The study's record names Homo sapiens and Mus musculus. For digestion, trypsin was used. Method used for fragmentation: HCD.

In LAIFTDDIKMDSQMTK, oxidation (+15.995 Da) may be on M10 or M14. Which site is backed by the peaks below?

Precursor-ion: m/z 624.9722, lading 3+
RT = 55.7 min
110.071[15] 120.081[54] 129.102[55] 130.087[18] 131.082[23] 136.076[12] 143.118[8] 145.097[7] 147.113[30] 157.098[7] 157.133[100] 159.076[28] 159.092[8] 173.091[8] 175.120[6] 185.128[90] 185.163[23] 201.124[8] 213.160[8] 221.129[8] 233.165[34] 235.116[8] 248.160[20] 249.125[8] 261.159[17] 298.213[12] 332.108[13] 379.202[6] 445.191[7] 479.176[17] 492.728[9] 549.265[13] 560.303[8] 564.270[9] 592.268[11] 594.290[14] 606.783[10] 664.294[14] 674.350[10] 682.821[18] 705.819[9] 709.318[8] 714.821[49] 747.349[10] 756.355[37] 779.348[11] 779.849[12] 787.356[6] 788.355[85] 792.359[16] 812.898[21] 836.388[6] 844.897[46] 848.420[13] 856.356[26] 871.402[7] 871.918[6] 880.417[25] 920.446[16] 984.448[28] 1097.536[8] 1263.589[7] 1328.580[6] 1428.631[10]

Modification at M10 explains y_3 at 379.202, y_5 at 594.290 and y_6 at 709.318; modification at M14 does not. The modification sits at M10, so the peptide is LAIFTDDIKM[Oxidation]DSQMTK.

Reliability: 99%
Matched peaks: 157.13 a_2, 185.13 b_2, 788.36 y_13 2+, 129.10 y_1-H2O, 120.08 Imm-F, 714.82 y_12 2+, 844.90 y_14 2+, 756.36 y_13-CH4SO 2+, 233.17 IF-CO internal, 147.11 y_1, 984.45 y_8, 856.36 y_7, 880.42 y_15 2+, 812.90 y_14-CH4SO 2+, 248.16 y_2, 130.09 y_1-NH3, 682.82 y_12-CH4SO 2+, 261.16 IF internal, 479.18 FTDD internal, 792.36 y_7-CH4SO, 920.45 y_8-CH4SO, 594.29 y_5, 664.29 y_11 2+, 332.11 TDD internal, 848.42 y_15-CH4SO 2+, 549.27 y_9 2+, 779.85 y_13-NH3 2+, 298.21 b_3, 779.35 y_13-H2O 2+, 1428.63 y_12, 606.78 y_10 2+, 705.82 y_12-H2O 2+, 492.73 y_8 2+, 249.13 FT internal, 709.32 y_6, 221.13 FT-CO internal, 1097.54 y_9, 445.19 TDDI internal, 1263.59 y_11-CH4SO, 871.40 y_15-H2O 2+, 379.20 y_3, 836.39 y_14-NH3 2+